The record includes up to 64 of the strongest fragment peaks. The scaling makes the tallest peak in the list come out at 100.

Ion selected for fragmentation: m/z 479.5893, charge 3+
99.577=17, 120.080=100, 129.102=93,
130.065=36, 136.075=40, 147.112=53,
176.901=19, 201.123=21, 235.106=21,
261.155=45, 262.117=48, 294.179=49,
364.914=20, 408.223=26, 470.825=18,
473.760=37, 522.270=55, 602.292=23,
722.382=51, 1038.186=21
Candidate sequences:
* TKGWELSLNFNK (99%)
Mods: none | Chemical formula: C66H101N17O19 | Theoretical neutral mass: 1435.7460 Da | Error: +0.1 ppm | Share of listed intensity explained: 65% | Organism: Flavobacterium johnsoniae
Annotated peaks:
y1 +K 147.112
y2 +N 261.155
y3 +F 408.223
y4 +N 522.270
y6 +SL 722.382
b5 602.292
y1-H2O 129.102
LS internal 201.123
NF internal 262.117
F immonium 120.080

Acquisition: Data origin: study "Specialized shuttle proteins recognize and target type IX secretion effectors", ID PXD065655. Sample species: Flavobacterium johnsoniae. Peptides were generated by digestion with trypsin. For these measurements the instrument was Q Exactive Plus. The peak lists were processed by MaxQuant, which moves fragments of known charge to their 1+ m/z.